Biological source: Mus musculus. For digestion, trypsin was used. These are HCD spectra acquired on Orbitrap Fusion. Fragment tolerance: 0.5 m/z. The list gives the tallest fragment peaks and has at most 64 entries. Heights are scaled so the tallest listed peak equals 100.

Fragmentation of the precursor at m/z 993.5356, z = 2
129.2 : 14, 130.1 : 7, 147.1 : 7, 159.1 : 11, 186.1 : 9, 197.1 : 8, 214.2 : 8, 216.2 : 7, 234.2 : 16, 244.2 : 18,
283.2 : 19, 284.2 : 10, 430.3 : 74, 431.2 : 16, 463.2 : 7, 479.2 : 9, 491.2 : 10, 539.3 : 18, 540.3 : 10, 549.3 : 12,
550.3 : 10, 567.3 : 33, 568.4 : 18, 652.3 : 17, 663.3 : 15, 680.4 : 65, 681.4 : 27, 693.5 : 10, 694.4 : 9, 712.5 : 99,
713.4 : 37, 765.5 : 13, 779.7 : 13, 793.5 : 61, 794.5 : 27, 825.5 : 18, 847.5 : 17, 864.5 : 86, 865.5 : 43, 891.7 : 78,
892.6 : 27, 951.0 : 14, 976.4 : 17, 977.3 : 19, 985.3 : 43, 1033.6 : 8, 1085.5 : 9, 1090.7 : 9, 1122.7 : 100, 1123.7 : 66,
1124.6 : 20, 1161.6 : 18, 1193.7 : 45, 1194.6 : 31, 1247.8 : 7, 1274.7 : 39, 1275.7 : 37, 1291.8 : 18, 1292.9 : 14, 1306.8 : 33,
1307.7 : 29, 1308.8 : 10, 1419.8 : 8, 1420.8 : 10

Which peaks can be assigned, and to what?
147.1: y1+ +K | 234.2: y2+ +S | 430.3: y4+ +PV | 712.5: y7+ +PGQ | 825.5: y8+ +I | 1122.7: y11+ +PAE | 1193.7: y12+ +A | 1306.8: y13+ +L | 1419.8: y14+ +L | 214.2: b2+ +NV | 567.3: b5+ +ESH | 680.4: b6+ +L | 793.5: b7+ +L | 864.5: b8+ +A | 1161.6: b11+ +PAE | 1274.7: b12+ +I | 129.2: y1-H2O+ | 216.2: y2-H2O+ | 197.1: b2-NH3+ | 549.3: b5-H2O+ | 663.3: b6-NH3+ | 847.5: b8-NH3+ | 186.1: a2+ | 539.3: a5+ | 652.3: a6+ | 765.5: a7+ | 431.2: y4+ isotope | 681.4: b6+ isotope | 713.4: y7+ isotope | 794.5: b7+ isotope | 865.5: b8+ isotope | 1123.7: y11+ isotope | 1194.6: y12+ isotope | 1275.7: b12+ isotope | 1307.7: y13+ isotope

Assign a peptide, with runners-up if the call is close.
NVESHLLAPAEIPGQPVSK
Probability: 99%